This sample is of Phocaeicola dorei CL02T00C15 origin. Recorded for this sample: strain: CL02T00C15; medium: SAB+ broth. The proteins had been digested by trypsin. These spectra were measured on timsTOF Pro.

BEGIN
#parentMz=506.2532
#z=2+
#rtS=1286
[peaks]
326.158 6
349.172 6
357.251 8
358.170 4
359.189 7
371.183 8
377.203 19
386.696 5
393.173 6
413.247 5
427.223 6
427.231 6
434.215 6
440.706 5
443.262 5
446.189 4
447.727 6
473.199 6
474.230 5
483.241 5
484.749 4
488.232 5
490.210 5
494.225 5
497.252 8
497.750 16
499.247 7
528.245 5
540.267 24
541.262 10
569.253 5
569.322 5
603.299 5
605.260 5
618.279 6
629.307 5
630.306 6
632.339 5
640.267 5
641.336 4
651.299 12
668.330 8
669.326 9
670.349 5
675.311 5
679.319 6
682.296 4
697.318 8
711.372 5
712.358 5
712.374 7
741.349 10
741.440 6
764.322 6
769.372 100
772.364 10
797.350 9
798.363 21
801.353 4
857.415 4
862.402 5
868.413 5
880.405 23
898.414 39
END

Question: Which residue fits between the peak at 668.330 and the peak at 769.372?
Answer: A gap of 101.042 fits threonine (T), residue mass 101.048.

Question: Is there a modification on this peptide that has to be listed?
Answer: No modification to report.

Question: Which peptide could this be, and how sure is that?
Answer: IETQYTEK
Assignment confidence: 0.99

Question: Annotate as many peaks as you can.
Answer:
y6: 769.37
y7: 898.41
y4: 540.27
y7-H2O: 880.41
y3: 377.20
y5-NH3: 651.30
p-H2O++: 497.25
y5: 668.33
y3-H2O: 359.19
b5-NH3: 618.28
int TQYT: 494.23
y7-H2O++: 440.71

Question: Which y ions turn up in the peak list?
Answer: y3, y4, y5, y6 and y7.

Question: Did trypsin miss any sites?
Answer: There are none.

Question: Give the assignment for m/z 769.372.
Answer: The m/z 769.372 peak is y6, meaning the last 6 residues (TQYTEK), charge 1+.

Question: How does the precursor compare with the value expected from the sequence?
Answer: theoretical_mz=506.2533; error=-0.2 ppm.